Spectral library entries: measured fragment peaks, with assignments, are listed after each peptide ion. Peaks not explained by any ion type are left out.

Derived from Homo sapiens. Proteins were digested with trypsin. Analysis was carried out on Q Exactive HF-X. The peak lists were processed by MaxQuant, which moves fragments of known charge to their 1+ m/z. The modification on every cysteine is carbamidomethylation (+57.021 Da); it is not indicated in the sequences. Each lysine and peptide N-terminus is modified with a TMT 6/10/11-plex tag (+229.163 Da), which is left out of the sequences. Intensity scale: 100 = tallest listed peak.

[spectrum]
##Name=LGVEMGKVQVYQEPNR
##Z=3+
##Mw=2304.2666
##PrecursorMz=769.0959
mz	Relative intensity	Annotation
112.087	4	immonium R-NH3
136.076	8	immonium Y
158.093	4	y1-NH3
175.119	25	y1
212.104	5	PN internal
230.171	68	intact tag
272.136	6	y2-NH3
292.130	3	YQ internal
315.260	11	a1
343.255	12	b1
369.189	16	y3-NH3
386.216	31	y3
400.277	10	b2
471.351	6	a3
499.346	7	b3
515.260	3	y4
628.390	9	b4
643.317	3	y5
806.382	8	y6
905.451	6	y7
1033.510	9	y8
1132.578	6	y9
1145.716	5	a7
1173.710	16	b7
1244.785	5	a8
1272.779	9	b8
1372.842	5	a9
1400.838	25	b9
1471.913	4	a10
1499.907	15	b10
1546.858	4	y11
1634.978	3	a11
1662.973	8	b11
1677.896	7	y12
1791.031	9	b12
1806.943	5	y13
2305.283	100	precursor
Match probability: 0.99

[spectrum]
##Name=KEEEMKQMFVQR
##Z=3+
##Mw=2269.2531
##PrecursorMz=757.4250
mz	Relative intensity	Annotation
101.071	4	immonium Q
102.055	5	immonium E
112.087	3	immonium R-NH3
120.081	3	immonium F
158.093	2	y1-NH3
175.120	21	y1
230.171	43	intact tag
286.152	3	y2-NH3
303.179	9	y2
587.429	2	b1
974.560	3	b4
1296.716	4	y8
1425.755	2	y9
1462.861	2	b6
1554.797	3	y10
1562.922	2	a7
1590.918	6	b7
1693.965	2	a8
1721.960	9	b8
1841.032	6	a9
1869.027	12	b9
1940.105	2	a10
1968.103	5	b10
2270.263	100	precursor
Match probability: 0.99